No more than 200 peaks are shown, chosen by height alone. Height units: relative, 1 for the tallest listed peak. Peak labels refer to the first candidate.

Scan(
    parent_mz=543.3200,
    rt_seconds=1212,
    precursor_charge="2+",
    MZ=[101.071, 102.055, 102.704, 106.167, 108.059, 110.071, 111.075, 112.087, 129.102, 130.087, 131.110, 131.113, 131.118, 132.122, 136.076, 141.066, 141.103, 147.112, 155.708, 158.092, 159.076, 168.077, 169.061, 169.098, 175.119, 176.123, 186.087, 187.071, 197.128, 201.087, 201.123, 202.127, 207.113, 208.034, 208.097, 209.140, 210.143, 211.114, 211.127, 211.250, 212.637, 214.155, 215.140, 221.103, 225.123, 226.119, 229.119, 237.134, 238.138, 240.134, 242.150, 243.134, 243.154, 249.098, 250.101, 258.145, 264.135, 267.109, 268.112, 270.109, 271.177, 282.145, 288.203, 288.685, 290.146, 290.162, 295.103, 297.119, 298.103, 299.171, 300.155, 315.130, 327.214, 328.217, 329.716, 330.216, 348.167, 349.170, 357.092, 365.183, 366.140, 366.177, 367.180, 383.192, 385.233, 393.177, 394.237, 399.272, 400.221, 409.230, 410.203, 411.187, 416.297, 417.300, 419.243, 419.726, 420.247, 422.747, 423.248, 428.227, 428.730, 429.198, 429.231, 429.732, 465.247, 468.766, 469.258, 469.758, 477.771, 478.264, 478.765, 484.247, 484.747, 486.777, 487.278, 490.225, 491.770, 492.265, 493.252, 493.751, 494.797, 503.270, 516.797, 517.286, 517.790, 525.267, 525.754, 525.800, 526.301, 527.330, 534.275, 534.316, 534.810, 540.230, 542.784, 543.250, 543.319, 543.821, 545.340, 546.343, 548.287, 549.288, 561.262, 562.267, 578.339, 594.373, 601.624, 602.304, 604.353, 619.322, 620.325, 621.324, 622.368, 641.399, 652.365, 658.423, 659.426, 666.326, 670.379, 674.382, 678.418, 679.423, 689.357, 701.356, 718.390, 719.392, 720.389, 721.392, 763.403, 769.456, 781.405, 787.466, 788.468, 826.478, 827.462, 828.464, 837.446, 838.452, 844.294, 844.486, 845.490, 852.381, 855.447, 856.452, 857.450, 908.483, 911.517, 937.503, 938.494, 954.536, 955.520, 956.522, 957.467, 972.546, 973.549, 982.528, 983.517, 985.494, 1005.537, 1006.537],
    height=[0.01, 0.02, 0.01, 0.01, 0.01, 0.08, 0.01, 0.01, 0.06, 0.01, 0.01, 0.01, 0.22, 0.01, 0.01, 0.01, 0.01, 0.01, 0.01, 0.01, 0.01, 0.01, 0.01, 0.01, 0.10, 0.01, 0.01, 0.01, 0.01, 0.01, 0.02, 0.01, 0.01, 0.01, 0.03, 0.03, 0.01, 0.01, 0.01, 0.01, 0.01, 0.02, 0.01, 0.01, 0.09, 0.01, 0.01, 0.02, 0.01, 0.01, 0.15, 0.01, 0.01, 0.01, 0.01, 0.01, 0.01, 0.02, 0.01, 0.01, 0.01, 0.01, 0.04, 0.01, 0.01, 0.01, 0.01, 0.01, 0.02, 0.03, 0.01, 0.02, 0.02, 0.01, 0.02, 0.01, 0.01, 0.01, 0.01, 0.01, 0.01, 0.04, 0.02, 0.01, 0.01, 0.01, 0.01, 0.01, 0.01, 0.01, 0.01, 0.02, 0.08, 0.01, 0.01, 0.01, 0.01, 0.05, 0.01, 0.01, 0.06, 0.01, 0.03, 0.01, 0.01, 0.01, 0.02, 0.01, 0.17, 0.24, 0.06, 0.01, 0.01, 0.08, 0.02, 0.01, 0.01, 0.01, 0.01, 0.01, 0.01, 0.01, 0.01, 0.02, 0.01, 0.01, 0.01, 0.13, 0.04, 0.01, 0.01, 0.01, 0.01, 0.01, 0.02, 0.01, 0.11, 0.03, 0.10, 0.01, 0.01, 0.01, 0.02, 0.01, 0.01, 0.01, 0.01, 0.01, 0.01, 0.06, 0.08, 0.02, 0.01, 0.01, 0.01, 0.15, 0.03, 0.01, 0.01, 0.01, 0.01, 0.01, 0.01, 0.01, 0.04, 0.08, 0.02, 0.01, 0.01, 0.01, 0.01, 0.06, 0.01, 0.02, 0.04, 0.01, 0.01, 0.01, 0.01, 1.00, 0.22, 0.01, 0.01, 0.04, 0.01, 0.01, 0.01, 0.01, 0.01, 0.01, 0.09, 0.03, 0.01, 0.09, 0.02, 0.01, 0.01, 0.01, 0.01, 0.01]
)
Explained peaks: {"101.071": "Q immonium", "102.055": "E immonium", "112.087": "R-NH3 immonium", "158.092": "y1-NH3", "159.076": "int(GE-CO)", "169.061": "int(GE-H2O)", "175.119": "y1", "176.123": "y1 13C", "186.087": "int(QG)", "187.071": "int(GE)", "214.155": "a2", "215.140": "int(EL-CO)", "225.123": "b2-NH3", "240.134": "int(EK-H2O)", "242.150": "b2", "243.134": "int(EL)", "243.154": "b2 13C", "258.145": "int(EK)", "271.177": "a3", "282.145": "b3-NH3", "288.203": "y2", "297.119": "int(QGE-H2O)", "299.171": "b3", "300.155": "int(GEL)", "315.130": "int(QGE)", "329.716": "y5++", "330.216": "y5++ 13C", "385.233": "y6-H2O++", "394.237": "y6++", "399.272": "y3-NH3", "410.203": "b4-H2O", "411.187": "b4-NH3", "416.297": "y3", "417.300": "y3 13C", "422.747": "y7++", "423.248": "y7++ 13C", "429.198": "int(GELE)", "477.771": "y8-H2O++", "478.264": "y8-NH3++", "478.765": "y8-NH3++ 13C", "486.777": "y8++", "487.278": "y8++ 13C", "527.330": "y4-H2O", "534.316": "precursor-H2O++", "534.810": "precursor-NH3++", "543.319": "precursor++", "543.821": "precursor++ 13C", "545.340": "y4", "546.343": "y4 13C", "641.399": "y5-NH3", "658.423": "y5", "659.426": "y5 13C", "769.456": "y6-H2O", "781.405": "b7-NH3", "787.466": "y6", "788.468": "y6 13C", "826.478": "y7-H2O", "827.462": "y7-NH3", "828.464": "y7-NH3 13C", "844.486": "y7", "845.490": "y7 13C", "911.517": "b8", "954.536": "y8-H2O", "955.520": "y8-NH3", "956.522": "y8-NH3 13C", "972.546": "y8", "973.549": "y8 13C"}
Best candidate: LQGELEKLR
Probability correct: 99%
Lower-ranked matches: none in contention
Elemental formula: C47H84N14O15
Theoretical neutral mass: 1084.6241 Da
Precursor error: +1.3 ppm
Explained intensity: 65%
Protein match: Sarcolemmal membrane-associated protein (SLMAP, Q14BN4)
Residues: 655-663
Protein's organism: Homo sapiens
Measured neutral mass: 1084.625 Da
Stretches of unproven order: none

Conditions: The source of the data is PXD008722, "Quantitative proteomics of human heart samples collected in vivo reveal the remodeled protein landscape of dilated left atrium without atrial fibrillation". The sample was taken from Homo sapiens. The sample: material: right atrium biopsy; clinical group: mitral valve regurgitation; fraction: 8. Proteolysis was carried out with trypsin. Instrument and fragmentation method: Q Exactive, HCD.